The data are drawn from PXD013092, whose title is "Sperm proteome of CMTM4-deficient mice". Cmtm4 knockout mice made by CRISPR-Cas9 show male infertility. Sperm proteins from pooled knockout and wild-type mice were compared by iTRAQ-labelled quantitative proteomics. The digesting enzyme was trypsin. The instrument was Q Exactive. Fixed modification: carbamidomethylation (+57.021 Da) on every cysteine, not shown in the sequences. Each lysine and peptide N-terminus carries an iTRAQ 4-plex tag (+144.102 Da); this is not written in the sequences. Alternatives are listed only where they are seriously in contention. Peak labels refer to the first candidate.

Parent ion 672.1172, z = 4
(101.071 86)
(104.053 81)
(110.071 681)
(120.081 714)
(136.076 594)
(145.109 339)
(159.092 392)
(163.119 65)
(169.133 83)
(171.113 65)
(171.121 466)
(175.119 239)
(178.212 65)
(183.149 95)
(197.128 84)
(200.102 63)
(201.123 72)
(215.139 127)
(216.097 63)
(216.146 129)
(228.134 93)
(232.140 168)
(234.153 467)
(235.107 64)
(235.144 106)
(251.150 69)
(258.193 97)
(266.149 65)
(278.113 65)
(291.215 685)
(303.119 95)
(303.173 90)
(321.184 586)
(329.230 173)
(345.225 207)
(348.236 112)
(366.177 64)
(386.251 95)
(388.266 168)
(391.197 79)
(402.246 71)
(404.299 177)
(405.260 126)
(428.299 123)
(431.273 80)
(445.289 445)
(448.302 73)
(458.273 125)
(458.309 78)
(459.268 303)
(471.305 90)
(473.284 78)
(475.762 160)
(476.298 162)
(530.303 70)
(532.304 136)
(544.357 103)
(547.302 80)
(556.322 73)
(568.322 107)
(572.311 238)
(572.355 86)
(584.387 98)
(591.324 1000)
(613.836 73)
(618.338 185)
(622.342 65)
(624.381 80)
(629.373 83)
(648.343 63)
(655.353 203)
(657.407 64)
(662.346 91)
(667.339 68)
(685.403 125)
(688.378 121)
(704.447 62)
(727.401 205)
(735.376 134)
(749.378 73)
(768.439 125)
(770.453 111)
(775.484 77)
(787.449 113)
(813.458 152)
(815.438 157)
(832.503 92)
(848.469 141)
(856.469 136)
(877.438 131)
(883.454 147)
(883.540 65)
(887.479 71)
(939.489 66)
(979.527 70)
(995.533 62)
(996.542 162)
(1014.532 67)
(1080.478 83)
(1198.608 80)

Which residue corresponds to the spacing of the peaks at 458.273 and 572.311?
That is a gap of 114.038, so it matches asparagine (N) (residue mass 114.043).

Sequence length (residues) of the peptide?
20 residues in total.

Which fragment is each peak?
imm(Q)	101.07
imm(H)	110.07
imm(Y)	136.08
whole tag	145.11
y(1)	291.22
HLD internal	366.18
LYN internal	391.20
y(2)	405.26
b(3)	458.27
b(7)++	475.76
b(8)++	532.30
y(3)	568.32
b(4)	572.31
b(9)++	613.84
y(4)	655.35
a(5)	657.41
b(10)-NH3++	662.35
b(5)	685.40
b(11)++	727.40
y(5)	768.44
b(6)	813.46
y(6)	883.45
y(7)-NH3	979.53
y(7)	996.54

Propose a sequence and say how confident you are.
VVDNLQHLYNLVHLDLSYNK - 99%

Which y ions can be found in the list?
y1, y2, y3, y4, y5, y6 and y7.

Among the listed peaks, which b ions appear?
b3, b4, b5, b6, b7, b8, b9 and b11.

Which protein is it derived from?
Nischarin (Nisch, Q80TM9), residues 326 to 345.